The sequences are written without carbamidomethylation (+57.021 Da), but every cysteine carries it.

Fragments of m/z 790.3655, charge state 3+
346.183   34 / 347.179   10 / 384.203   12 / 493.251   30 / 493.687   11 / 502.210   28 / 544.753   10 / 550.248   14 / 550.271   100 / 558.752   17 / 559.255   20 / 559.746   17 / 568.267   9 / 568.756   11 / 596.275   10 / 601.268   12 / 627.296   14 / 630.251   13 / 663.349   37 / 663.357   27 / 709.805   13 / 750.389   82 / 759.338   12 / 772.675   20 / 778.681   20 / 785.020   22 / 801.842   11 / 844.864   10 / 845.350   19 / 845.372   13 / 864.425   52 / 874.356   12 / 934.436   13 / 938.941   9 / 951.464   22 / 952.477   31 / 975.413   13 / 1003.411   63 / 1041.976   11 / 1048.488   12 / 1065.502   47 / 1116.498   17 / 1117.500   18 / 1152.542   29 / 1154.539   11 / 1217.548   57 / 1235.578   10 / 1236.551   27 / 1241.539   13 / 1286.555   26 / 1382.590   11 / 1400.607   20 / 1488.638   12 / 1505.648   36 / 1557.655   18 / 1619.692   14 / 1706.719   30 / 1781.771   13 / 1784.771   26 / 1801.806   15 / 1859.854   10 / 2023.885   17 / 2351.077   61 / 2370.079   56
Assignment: VFHNSSSDELTSNSNSLGFGNR
Confidence: confident
Modified residues: none
Chemical formula: C98H149N31O38
Intensity explained: 69%
Cleavages seen: 14 of 21
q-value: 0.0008
From protein: TonB-dependent transporter Oar-like beta-barrel domain-containing protein (Fjoh_3841, A5FD66)
Residues: 380-401
Species: Flavobacterium johnsoniae
Neutral mass: 2368.075 Da
Specificity: one end was not made by the enzyme
Residues the ladder does not order: V1-H3, N4-S7, G20-R22
Explained peaks:
346.183  y3
384.203  b3
493.251  y4
493.687  b9-NH3^2
502.210  b9^2
550.271  y5
558.752  b10^2
559.255  b10^2+i
568.267  y11-NH3^2
627.296  y12^2
663.357  y6
709.805  b13^2
750.389  y7
759.338  b7
801.842  b15-NH3^2
844.864  b16-H2O^2
845.350  b16-NH3^2
845.372  b16-H2O^2+i
864.425  y8
874.356  b8
934.436  y9-NH3
951.464  y9
975.413  a9
1003.411  b9
1048.488  y10-NH3
1065.502  y10
1116.498  b10
1117.500  b10+i
1152.542  y11
1217.548  b11
1235.578  y12-H2O
1236.551  y12-NH3
1286.555  b12-H2O
1400.607  b13-H2O
1488.638  b14-NH3
1505.648  b14
1619.692  b15
1706.719  b16
1801.806  b17-H2O
2023.885  b19

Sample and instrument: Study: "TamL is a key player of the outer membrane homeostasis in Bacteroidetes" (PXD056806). Taxon: Flavobacterium johnsoniae. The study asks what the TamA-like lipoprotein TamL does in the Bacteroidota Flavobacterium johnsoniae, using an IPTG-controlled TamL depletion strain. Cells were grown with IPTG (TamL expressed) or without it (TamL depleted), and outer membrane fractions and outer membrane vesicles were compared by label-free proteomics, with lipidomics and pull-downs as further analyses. Recorded for this sample: medium: CYE medium. The proteins were cleaved with trypsin. The mass spectrometer used for acquisition was timsTOF Pro.